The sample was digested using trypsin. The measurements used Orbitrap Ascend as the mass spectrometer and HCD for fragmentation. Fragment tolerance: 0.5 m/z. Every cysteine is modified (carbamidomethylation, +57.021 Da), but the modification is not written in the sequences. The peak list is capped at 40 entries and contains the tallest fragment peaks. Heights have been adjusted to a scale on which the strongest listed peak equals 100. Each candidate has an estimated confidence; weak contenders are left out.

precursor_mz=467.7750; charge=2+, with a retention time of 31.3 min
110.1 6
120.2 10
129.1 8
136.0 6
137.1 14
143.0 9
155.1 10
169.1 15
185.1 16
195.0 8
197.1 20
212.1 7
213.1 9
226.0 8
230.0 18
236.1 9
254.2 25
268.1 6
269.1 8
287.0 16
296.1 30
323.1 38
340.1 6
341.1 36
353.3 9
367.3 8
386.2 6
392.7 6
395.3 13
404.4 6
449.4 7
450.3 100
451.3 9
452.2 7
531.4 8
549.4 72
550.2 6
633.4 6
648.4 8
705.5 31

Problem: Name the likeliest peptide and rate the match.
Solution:
1. DNGVVPVVK(+8) - almost certain

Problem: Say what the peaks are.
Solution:
- 155.1: y1+
- 254.2: y2+
- 353.3: y3+
- 450.3: y4+
- 549.4: y5+
- 648.4: y6+
- 705.5: y7+
- 230.0: b2+
- 287.0: b3+
- 386.2: b4+
- 137.1: y1-H2O+
- 236.1: y2-H2O+
- 531.4: y5-H2O+
- 212.1: b2-H2O+
- 213.1: b2-NH3+
- 269.1: b3-H2O+
- 451.3: y4+ 13C

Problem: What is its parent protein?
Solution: Leucine--tRNA ligase, cytoplasmic (LARS1, Q9P2J5), residues 342 to 350.